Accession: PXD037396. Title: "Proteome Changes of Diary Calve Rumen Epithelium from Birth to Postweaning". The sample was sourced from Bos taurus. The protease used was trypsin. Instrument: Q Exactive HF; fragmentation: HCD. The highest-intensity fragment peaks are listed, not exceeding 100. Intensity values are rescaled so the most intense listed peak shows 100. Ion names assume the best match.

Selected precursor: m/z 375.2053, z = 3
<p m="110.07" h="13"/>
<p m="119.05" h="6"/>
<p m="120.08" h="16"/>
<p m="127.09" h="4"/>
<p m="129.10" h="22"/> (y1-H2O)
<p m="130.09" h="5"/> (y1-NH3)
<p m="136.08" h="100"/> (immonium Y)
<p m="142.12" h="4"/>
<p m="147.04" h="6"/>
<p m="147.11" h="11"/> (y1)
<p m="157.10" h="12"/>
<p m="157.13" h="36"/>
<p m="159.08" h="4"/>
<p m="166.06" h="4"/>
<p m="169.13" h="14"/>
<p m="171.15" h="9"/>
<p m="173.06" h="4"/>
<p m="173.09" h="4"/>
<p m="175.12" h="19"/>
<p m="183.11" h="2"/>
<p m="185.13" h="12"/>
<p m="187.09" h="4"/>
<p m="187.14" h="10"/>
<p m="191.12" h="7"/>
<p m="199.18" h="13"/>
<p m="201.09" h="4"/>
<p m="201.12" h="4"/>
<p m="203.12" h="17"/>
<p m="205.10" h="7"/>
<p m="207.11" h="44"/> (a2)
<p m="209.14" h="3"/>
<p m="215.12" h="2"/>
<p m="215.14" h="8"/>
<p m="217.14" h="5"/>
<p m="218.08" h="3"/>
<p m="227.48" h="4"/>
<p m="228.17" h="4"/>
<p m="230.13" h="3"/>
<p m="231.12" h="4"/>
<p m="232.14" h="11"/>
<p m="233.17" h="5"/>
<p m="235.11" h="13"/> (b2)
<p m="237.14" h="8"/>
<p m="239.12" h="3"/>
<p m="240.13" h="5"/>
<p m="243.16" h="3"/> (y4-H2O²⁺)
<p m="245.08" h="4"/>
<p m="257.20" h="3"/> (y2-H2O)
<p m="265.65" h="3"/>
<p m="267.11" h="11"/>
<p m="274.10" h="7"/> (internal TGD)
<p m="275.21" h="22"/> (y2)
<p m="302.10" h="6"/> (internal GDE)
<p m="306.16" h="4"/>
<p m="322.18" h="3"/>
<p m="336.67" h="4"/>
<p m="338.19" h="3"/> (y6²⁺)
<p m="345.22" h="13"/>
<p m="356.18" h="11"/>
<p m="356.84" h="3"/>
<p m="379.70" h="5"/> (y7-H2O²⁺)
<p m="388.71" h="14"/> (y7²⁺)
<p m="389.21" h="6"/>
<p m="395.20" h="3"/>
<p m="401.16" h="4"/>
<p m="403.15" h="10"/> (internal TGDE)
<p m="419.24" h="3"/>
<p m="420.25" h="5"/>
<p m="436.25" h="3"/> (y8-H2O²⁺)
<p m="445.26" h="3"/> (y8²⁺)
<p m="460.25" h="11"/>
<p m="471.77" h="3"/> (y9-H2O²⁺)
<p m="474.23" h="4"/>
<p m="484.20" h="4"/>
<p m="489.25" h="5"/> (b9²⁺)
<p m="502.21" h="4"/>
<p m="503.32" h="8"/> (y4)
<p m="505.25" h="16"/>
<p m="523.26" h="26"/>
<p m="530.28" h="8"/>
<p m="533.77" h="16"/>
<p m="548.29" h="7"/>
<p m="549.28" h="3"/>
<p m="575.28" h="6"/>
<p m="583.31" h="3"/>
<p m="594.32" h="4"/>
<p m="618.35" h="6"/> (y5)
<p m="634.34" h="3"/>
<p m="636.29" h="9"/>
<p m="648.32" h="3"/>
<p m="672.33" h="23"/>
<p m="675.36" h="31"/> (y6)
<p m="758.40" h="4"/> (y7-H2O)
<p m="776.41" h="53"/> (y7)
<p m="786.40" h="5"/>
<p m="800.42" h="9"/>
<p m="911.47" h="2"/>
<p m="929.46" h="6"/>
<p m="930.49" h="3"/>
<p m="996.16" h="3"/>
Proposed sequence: YALTGDEVKK (almost certain)
Monoisotopic mass: 1122.5921 Da | Backbone bonds with an ion: 7 of 9 | Precursor neutral mass: 1122.594 Da